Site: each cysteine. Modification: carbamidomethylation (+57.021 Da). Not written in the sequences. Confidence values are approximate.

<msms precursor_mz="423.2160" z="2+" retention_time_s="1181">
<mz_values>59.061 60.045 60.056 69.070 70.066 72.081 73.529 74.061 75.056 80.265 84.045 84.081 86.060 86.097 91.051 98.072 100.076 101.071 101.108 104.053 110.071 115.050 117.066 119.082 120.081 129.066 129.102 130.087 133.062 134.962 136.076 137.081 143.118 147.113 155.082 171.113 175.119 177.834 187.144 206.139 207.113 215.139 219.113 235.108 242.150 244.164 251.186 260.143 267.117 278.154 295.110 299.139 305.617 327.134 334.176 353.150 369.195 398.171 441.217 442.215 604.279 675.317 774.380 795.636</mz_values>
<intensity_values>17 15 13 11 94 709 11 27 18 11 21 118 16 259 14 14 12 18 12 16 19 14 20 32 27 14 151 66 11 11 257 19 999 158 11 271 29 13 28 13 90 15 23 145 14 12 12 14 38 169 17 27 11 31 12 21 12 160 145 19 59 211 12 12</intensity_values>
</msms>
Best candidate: AVAYYMK
Assignment confidence: very strong
Modified residues: none | Molecular formula: C40H60N8O10S | Monoisotopic mass: 844.4153 Da | Precursor mass error: +2.5 ppm | Share of listed intensity explained: 80% | Cleavages seen: 6 of 6 | Protein: Glycerol dehydrogenase (ANACAC_02454, B0MFB9)
Annotation: 72.081 -> immonium V, 84.081 -> immonium K-NH3, 101.108 -> immonium K, 104.053 -> immonium M, 129.102 -> y1-H2O, 130.087 -> y1-NH3, 136.076 -> immonium Y, 143.118 -> a2, 147.113 -> y1, 171.113 -> b2, 207.113 -> internal-AY-CO, 235.108 -> internal-AY, 242.150 -> b3, 260.143 -> y2-H2O, 267.117 -> internal-YM-CO, 278.154 -> y2, 295.110 -> internal-YM, 299.139 -> internal-YY-CO, 327.134 -> internal-YY, 334.176 -> internal-VAY, 398.171 -> internal-AYY, 441.217 -> y3, 604.279 -> y4, 675.317 -> y5, 774.380 -> y6

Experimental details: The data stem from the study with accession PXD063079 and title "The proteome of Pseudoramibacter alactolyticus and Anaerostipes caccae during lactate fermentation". Species listed for the study: Anaerostipes caccae and Pseudoramibacter alactolyticus. Sample details: material: cells; time: mid-exponential phase. The proteins underwent trypsin digestion. MS2 spectra: HCD, acquired on Q Exactive.